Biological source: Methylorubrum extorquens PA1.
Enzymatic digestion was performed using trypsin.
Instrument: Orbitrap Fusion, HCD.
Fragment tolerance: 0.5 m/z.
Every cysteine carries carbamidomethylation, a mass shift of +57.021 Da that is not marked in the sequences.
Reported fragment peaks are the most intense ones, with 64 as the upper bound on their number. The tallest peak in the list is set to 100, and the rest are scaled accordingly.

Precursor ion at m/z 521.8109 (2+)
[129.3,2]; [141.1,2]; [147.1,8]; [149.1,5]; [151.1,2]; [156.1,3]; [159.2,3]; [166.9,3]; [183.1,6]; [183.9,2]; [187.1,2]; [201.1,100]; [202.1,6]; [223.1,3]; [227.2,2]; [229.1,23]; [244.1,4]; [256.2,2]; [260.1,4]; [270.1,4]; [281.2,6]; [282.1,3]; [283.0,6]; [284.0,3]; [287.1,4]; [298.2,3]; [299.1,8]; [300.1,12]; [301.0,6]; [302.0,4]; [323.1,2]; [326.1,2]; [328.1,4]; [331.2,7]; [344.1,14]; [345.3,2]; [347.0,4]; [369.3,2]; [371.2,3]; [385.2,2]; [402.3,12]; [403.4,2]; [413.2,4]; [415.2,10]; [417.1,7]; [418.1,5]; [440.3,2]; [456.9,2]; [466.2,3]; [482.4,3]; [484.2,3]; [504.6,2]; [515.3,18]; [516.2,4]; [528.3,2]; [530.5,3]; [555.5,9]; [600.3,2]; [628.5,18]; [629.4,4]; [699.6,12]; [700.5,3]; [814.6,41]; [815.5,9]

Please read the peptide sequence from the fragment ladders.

The precursor m/z of 521.8109 at charge 2+ translates to a neutral mass of 1041.607 Da.

Beginning at water plus a proton (19.018), read the y ions from the C-terminus:
y1 147.1: +128.1 = K/Q
y3 331.2: +184.1 = a gap that could be A + L/I, or P + S
y4 402.3: +71.1 = A
y5 515.3: +113.0 = L/I
y6 628.5: +113.2 = L/I
y7 699.6: +71.1 = A
y8 814.6: +115.0 = D
Remaining mass between the last y ion and MH+: 228.0 = a gap that could be D + L/I, or E + V, or M + P, or N + N

The b series goes from the N-terminus, and its starting value is a proton (1.007):
b2 229.1: +228.1 = a gap that could be D + L/I, or E + V, or M + P, or N + N
b3 344.1: +115.0 = D
b4 415.2: +71.1 = A
b5 528.3: +113.1 = L/I

Reading, N- to C-terminus: (228.1 Da)DALLA(184.1 Da)(K/Q) (unresolved stretches are given as masses). Any L could be I.

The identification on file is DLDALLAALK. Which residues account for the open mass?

DL weighs 228.111, for the gap of 228.1.
AL weighs 184.121, for the gap of 184.1.
Peptide mass: 1041.607 Da (calculated).

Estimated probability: 99%
Fragment assignments: y1 147.1 | a2 201.1 | b2 229.1 | b3-H2O 326.1 | y3 331.2 | b3 344.1 | y4 402.3 | y4 13C 403.4 | b4 415.2 | y5 515.3 | y5 13C 516.2 | b5 528.3 | y6 628.5 | y6 13C 629.4 | y7 699.6 | y7 13C 700.5 | y8 814.6 | y8 13C 815.5